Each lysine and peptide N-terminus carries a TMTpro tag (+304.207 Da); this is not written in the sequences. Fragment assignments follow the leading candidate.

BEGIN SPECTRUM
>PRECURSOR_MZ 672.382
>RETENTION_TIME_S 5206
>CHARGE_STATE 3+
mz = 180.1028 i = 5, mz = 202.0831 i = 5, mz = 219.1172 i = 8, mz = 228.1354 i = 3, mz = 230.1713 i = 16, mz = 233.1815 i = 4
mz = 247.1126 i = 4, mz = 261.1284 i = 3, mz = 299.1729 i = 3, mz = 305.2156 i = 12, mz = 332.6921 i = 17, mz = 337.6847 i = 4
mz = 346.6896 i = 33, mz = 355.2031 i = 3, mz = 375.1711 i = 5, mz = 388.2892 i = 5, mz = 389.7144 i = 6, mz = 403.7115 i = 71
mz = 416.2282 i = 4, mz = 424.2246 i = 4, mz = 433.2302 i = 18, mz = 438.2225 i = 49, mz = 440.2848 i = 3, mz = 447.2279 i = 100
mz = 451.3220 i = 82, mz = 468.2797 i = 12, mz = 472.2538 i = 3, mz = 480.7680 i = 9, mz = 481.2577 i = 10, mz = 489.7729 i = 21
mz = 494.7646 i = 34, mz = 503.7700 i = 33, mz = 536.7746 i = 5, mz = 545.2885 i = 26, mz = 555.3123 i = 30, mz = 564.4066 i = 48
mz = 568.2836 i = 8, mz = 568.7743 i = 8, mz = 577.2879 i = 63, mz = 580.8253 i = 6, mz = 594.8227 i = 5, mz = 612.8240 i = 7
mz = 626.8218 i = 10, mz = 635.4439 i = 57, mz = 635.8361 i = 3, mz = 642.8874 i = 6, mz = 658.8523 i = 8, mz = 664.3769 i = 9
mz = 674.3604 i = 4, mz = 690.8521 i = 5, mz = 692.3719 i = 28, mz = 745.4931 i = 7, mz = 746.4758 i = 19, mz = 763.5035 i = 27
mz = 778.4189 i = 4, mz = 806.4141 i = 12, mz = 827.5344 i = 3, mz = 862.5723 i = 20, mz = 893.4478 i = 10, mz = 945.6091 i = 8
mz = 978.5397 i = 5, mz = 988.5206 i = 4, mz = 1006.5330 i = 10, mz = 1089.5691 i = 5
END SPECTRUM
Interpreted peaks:
451.3220 → y1
564.4066 → y2
635.4439 → y3
763.5035 → y4
862.5723 → y5
468.2797 → b1
555.3123 → b2
692.3719 → b3
346.6896 → b3²⁺
806.4141 → b4
403.7115 → b4²⁺
893.4478 → b5
447.2279 → b5²⁺
1006.5330 → b6
503.7700 → b6²⁺
577.2879 → b7²⁺
626.8218 → b8²⁺
690.8521 → b9²⁺
745.4931 → y4-H2O
746.4758 → y4-NH3
945.6091 → y6-CH4SO
674.3604 → b3-H2O
337.6847 → b3-H2O²⁺
438.2225 → b5-H2O²⁺
988.5206 → b6-H2O
494.7646 → b6-H2O²⁺
1089.5691 → b7-CH4SO
568.2836 → b7-H2O²⁺
568.7743 → b7-NH3²⁺
440.2848 → a1
664.3769 → a3
778.4189 → a4
978.5397 → a6
202.0831 → int(NS)
219.1172 → int(M[+15.9949]V-CO)
228.1354 → int(VQ)
247.1126 → int(M[+15.9949]V)
261.1284 → int(LM[+15.9949])
299.1729 → int(VQA)
375.1711 → int(M[+15.9949]VQ)
305.2156 → whole tag
Top candidate: YSHNSLM[+15.9949]VQAIK
Posterior probability: 0.99
Could also be: nothing close
Modified residues: oxidation on M7; Molecular formula: C77[13C]14H149N19[15N]4O25S; Monoisotopic mass: 2014.1167 Da; Explained intensity: 82%; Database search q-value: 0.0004; Taxon: Mus musculus; Neutral mass: 2014.124 Da

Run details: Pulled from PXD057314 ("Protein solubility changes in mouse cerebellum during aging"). This sample is of Mus musculus origin. The sample: run type: fraction series; material: cerebellum; fraction: 20. Proteins were digested with trypsin. Note that the data were acquired on Orbitrap Exploris 480 with HCD fragmentation.